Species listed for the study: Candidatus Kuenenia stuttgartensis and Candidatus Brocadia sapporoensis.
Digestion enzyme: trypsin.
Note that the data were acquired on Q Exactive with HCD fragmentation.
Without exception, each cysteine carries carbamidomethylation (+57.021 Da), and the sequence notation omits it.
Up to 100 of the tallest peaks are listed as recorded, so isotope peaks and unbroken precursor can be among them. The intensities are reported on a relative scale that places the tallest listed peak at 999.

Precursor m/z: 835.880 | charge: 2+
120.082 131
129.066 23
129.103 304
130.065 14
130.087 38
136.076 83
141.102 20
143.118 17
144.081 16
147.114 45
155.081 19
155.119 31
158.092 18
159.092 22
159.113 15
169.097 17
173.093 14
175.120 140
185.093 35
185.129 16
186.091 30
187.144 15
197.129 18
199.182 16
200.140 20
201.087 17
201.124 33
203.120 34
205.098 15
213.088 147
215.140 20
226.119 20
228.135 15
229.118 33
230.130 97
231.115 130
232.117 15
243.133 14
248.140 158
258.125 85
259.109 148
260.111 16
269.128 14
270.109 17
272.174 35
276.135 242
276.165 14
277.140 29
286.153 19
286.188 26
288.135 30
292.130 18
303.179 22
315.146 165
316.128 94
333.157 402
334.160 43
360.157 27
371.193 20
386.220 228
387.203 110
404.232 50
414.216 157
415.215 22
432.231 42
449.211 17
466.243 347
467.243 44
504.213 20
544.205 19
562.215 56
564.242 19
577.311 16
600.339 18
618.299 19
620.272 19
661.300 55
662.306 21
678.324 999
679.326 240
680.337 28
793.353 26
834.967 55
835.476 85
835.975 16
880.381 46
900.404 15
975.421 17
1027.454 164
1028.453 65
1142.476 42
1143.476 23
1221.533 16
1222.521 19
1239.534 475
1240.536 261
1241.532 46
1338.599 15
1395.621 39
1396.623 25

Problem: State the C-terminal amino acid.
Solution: Arginine [R].

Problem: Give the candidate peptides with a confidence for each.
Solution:
  QFGVPDFSDPDYQR (99%)

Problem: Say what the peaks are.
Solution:
- y1, 175.120
- y2, 303.179
- y3, 466.243
- y5, 678.324
- y6, 793.353
- y7, 880.381
- y8, 1027.454
- y9, 1142.476
- y10, 1239.534
- y10^2, 620.272
- y11, 1338.599
- y12, 1395.621
- b2, 276.135
- b3, 333.157
- y1-NH3, 158.092
- y2-NH3, 286.153
- y4-NH3, 564.242
- y5-NH3, 661.300
- y10-H2O, 1221.533
- b2-H2O, 258.125
- b2-NH3, 259.109
- b3-H2O, 315.146
- b3-NH3, 316.128
- b4-H2O, 414.216
- b9-H2O, 975.421
- a2, 248.140
- int PD-CO, 185.093
- int VP, 197.129
- int FG, 205.098
- int PD, 213.088
- int YQ, 292.130
- int PDF, 360.157
- int PDYQ, 504.213
- int PDFSD, 562.215
- Imm-F, 120.082
- Imm-Y, 136.076
- b2-NH3 13C, 260.111
- b2 13C, 277.140
- b3 13C, 334.160
- b4-H2O 13C, 415.215
- y3 13C, 467.243
- y5-NH3 13C, 662.306
- y5 13C, 679.326
- y8 13C, 1028.453
- y9 13C, 1143.476
- y10 13C, 1240.536
- y10 13C2, 1241.532
- y12 13C, 1396.623

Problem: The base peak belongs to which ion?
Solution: The peak at m/z 678.324 is y5: the last 5 residues (PDYQR), charge 1+.

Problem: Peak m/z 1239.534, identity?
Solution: Assignment for m/z 1239.534: y10, i.e. the last 10 residues (PDFSDPDYQR), charge 1+.

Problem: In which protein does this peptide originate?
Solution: C-type heme protein (KsCSTR_19180, Q1Q2G7, Kuenenia stuttgartiensis), residues 96 to 109 (shared; other genes: 1).

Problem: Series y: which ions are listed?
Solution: y1, y2, y3, y5, y6, y7, y8, y9, y10, y11 and y12.